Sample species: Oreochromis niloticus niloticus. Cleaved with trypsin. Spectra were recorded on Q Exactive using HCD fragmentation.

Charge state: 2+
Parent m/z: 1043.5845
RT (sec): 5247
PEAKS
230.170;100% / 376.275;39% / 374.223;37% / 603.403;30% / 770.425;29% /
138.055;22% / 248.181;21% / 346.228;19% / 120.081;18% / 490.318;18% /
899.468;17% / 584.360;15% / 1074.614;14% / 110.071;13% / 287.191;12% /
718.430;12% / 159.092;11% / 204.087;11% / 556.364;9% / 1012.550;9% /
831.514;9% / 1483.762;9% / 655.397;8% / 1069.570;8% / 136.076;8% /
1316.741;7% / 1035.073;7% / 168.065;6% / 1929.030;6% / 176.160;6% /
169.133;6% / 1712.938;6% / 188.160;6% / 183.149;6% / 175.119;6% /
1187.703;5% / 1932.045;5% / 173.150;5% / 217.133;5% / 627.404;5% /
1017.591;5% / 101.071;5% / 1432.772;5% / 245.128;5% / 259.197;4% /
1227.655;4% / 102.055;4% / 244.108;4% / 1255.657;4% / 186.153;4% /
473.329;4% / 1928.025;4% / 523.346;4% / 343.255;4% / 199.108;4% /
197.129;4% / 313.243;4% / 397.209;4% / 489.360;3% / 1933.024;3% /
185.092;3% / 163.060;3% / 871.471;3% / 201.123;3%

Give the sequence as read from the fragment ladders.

Converting the precursor at m/z 1043.5845 (2+) to neutral mass gives 2085.154 Da.

y ions in order from the C-terminus, measured from water plus a proton (19.018):
y1 376.275: +357.257 = K(+229.16)
y2 490.318: +114.043 = N
y3 603.403: +113.085 = L/I
y4 718.430: +115.027 = D
y5 831.514: +113.084 = L/I
y6 1017.591: +186.077 = W
y7 1074.614: +57.023 = G
y8 1187.703: +113.089 = L/I
y9 1316.741: +129.038 = E
y? 1712.938: +396.197 = an unread stretch
Beyond the last y ion, up to the whole peptide (MH+): 373.22 = a mass that would fit G + S, after taking off the terminal +229.16

b ions read from the N-terminal end; the starting point is a proton (1.007):
b1 287.191: +286.184 = G with the terminal +229.16
b2 374.223: +87.032 = S
b4 584.360: +210.137 = a mass that would fit L/I + P
b5 655.397: +71.037 = A
b6 770.425: +115.028 = D
b7 899.468: +129.043 = E
b8 1012.550: +113.082 = L/I
b9 1069.570: +57.020 = G
b10 1255.657: +186.087 = W
b12 1483.762: +228.105 = a mass that would fit D + L/I, or E + V, or M + P, or N + N
Spacing between the final b ion and MH+ minus water: 584.39 = an unread stretch

Together the steps give (tmt)-GS<gap 210.137>ADELGWLDLNK(tmt), with each open stretch written as its mass. Mass does not tell L from I, so L stands for either.

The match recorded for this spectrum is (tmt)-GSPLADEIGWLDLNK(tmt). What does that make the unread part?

210.137 = PL (calculated 210.137)
Total: 2085.151 Da calculated, 2085.154 Da from the precursor.

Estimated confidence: very strong
Peak labels: {"376.275": "y1", "490.318": "y2", "603.403": "y3", "718.430": "y4", "831.514": "y5", "1017.591": "y6", "1074.614": "y7", "1187.703": "y8", "1316.741": "y9", "1712.938": "y13", "287.191": "b1", "374.223": "b2", "584.360": "b4", "655.397": "b5", "770.425": "b6", "899.468": "b7", "1012.550": "b8", "1069.570": "b9", "1255.657": "b10", "1483.762": "b12", "259.197": "a1", "346.228": "a2", "556.364": "a4", "627.404": "a5", "871.471": "a7", "1227.655": "a10", "1035.073": "precursor-NH3++", "185.092": "int(SP)", "244.108": "int(GW)", "397.209": "int(PLAD)", "102.055": "immonium E", "159.092": "immonium W", "230.170": "intact tag"}